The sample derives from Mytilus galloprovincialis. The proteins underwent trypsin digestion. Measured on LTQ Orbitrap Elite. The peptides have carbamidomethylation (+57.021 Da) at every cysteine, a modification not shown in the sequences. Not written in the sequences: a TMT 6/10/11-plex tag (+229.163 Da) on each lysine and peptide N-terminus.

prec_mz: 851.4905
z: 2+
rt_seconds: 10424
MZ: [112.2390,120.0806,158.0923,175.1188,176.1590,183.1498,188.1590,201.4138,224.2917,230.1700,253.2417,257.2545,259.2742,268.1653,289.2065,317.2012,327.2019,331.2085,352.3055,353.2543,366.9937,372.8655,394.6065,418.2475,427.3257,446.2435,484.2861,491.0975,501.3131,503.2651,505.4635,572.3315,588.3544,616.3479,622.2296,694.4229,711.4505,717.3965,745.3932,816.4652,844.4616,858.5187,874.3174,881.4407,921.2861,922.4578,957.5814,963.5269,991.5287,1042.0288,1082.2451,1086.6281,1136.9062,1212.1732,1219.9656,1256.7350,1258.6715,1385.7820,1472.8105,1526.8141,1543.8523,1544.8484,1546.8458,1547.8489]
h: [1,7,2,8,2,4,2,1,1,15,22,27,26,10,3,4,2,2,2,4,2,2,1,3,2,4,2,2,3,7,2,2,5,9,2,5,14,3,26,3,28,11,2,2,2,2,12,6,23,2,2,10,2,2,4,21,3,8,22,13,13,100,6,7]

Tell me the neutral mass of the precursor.
With 1.00728 as the proton mass, (m/z − 1.00728) × 2 = 1700.966 Da.

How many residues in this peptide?
It contains 14 residues.

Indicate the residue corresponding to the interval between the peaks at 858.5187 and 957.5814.
The residue mass of valine (V) is 99.0684, which matches the gap of 99.0627.

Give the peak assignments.
175.1188 y1 +R, 331.2085 y3 +GV, 501.3131 y5 +GI, 711.4505 y7 +PI, 858.5187 y8 +F, 957.5814 y9 +V, 1086.6281 y10 +E, 1256.7350 y12 +GI, 1385.7820 y13 +E, 317.2012 b1 +S, 446.2435 b2 +E, 503.2651 b3 +G, 616.3479 b4 +I, 745.3932 b5 +E, 844.4616 b6 +V, 991.5287 b7 +F, 158.0923 y1-17, 484.2861 y5-17, 694.4229 y7-17, 289.2065 a1, 418.2475 a2, 588.3544 a4, 717.3965 a5, 816.4652 a6, 268.1653 PIG internal, 327.2019 GIGV internal, 120.0806 imm F, 230.1700 whole tag

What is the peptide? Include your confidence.
SEGIEVFPIGIGVR
ID confidence: very strong

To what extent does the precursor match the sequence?
The calculated m/z is 851.4905, so the error is 0.0 ppm.

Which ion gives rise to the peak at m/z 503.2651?
That's b3 at m/z 503.2651, in other words the first 3 residues (SEG), charge 1+.